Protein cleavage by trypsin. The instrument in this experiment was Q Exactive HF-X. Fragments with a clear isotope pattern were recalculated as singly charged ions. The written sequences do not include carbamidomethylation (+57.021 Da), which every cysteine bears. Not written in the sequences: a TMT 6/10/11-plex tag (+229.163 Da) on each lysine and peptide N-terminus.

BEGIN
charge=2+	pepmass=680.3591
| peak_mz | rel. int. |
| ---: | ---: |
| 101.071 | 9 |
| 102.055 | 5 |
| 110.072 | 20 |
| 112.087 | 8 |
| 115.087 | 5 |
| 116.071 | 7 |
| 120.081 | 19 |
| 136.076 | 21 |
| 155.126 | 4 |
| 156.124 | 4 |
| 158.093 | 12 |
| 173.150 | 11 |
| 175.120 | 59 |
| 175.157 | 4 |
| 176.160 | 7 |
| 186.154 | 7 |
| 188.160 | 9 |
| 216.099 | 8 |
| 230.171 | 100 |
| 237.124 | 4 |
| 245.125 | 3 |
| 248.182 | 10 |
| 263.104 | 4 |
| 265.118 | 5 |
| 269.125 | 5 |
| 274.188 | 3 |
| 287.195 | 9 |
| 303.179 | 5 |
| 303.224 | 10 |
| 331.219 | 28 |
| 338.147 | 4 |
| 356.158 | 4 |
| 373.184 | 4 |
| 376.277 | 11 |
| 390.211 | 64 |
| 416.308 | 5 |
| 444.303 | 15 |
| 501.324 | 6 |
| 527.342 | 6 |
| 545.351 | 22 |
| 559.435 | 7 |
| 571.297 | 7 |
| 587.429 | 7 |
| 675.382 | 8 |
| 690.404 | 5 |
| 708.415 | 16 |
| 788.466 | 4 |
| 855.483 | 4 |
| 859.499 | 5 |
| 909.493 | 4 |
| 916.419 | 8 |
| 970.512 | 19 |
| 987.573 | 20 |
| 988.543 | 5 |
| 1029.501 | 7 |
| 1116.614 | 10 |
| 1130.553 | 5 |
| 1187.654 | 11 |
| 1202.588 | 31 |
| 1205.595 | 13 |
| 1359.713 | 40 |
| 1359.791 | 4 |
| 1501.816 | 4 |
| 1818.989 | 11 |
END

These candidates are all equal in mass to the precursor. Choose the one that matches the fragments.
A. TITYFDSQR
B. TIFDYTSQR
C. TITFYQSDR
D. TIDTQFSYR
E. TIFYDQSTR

Pick A, TITYFDSQR. A count of matched b and y ions gives 11 for A, 8 for B, 7 for C, 5 for D and 5 for E.

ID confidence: confident, 99%
Fragment assignments: [(101.071, "Imm-Q"), (112.087, "Imm-R-NH3"), (120.081, "Imm-F"), (136.076, "Imm-Y"), (158.093, "y1-NH3"), (175.120, "y1"), (216.099, "internal SQ"), (230.171, "cleaved tag"), (237.124, "internal TY-CO"), (263.104, "internal FD"), (265.118, "internal TY"), (303.179, "y2"), (303.224, "a1"), (331.219, "b1"), (373.184, "y3-NH3"), (390.211, "y3"), (416.308, "a2"), (444.303, "b2"), (527.342, "b3-H2O"), (545.351, "b3"), (690.404, "b4-H2O"), (708.415, "b4"), (855.483, "b5"), (916.419, "y7"), (970.512, "b6"), (1029.501, "y8"), (1359.713, "parent")]